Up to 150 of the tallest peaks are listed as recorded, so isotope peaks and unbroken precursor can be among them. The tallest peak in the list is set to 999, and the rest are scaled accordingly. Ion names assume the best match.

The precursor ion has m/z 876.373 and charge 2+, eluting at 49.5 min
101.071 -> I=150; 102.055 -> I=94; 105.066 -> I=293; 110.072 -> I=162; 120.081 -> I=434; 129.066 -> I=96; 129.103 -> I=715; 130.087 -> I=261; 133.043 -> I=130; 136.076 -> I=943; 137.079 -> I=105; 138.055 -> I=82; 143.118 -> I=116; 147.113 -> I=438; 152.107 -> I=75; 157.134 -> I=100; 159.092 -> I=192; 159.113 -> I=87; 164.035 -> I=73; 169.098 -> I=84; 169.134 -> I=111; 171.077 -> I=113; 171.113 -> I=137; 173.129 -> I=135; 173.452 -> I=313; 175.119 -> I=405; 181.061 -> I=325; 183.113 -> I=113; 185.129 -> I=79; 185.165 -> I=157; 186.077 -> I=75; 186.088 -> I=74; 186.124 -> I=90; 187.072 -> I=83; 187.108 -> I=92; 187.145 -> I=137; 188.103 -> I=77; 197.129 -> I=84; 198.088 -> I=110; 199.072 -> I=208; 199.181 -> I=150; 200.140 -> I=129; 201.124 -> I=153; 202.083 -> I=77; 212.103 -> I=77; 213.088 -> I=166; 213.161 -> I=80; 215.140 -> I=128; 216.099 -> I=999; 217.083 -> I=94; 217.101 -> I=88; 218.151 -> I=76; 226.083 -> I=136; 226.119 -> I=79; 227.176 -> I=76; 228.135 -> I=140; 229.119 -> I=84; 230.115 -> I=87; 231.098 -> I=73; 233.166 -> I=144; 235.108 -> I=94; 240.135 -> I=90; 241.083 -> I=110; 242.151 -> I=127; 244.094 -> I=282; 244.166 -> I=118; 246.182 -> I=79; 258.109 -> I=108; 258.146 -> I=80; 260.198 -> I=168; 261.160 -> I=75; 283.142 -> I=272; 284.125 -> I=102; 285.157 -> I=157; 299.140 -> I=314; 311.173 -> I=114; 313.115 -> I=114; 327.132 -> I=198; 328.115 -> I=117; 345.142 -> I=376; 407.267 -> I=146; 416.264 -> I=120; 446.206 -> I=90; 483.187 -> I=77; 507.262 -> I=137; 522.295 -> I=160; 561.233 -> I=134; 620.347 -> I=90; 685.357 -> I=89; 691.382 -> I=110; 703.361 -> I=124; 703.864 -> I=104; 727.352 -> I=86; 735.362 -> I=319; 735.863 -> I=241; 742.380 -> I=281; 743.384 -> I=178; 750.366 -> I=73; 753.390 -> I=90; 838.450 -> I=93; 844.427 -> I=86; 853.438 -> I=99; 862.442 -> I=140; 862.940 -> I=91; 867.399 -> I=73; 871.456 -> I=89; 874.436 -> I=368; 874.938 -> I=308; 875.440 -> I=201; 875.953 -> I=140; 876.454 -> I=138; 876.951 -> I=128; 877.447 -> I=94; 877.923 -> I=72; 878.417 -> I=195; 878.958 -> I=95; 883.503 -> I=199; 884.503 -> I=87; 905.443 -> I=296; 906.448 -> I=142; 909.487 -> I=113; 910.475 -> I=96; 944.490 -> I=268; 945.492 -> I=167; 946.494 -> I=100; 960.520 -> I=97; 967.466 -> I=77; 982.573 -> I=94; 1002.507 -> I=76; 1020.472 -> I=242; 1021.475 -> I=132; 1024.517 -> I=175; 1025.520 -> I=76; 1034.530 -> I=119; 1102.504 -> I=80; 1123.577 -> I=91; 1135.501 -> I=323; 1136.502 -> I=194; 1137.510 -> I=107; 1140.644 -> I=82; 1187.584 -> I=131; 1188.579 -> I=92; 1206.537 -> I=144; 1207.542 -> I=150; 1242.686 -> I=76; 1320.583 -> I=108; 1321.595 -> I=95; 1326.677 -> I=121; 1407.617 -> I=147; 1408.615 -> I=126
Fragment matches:
m/z 147.113: y1
m/z 260.198: y2
m/z 407.267: y3
m/z 522.295: y4
m/z 685.357: y5
m/z 742.380: y6
m/z 905.443: y7
m/z 1020.472: y8
m/z 1135.501: y9
m/z 1206.537: y10
m/z 1320.583: y11
m/z 1407.617: y12
m/z 216.099: b2
m/z 345.142: b3
m/z 129.103: y1-H2O
m/z 130.087: y1-NH3
m/z 198.088: b2-H2O
m/z 199.072: b2-NH3
m/z 327.132: b3-H2O
m/z 328.115: b3-NH3
m/z 188.103: a2
m/z 483.187: GYDF internal
m/z 101.071: immonium Q
m/z 102.055: immonium E
m/z 120.081: immonium F
m/z 136.076: immonium Y
m/z 137.079: immonium Y 13C
m/z 217.101: b2 13C
m/z 743.384: y6 13C
m/z 906.448: y7 13C
m/z 1021.475: y8 13C
m/z 1136.502: y9 13C
m/z 1137.510: y9 13C2
m/z 1207.542: y10 13C
m/z 1321.595: y11 13C
m/z 1408.615: y12 13C
Candidates:
1) SQESNADDYGYDFLK 99%
Chemical formula: C76H106N18O30; Matched intensity: 37%; Backbone bonds with an ion: 13 of 14; Order not fixed by the main ion series: S1-Q2

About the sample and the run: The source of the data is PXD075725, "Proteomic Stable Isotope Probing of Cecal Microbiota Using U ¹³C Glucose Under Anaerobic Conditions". The sample: organism: mouse cecal microbiota; treatment: 100% U-13C glucose labelling; medium: deoxygenated M9 medium with 0.3 g/L sodium thioglycolate; setting: anaerobic incubation. Enzyme: trypsin. The measurements used Orbitrap Fusion Lumos as the mass spectrometer and HCD for fragmentation.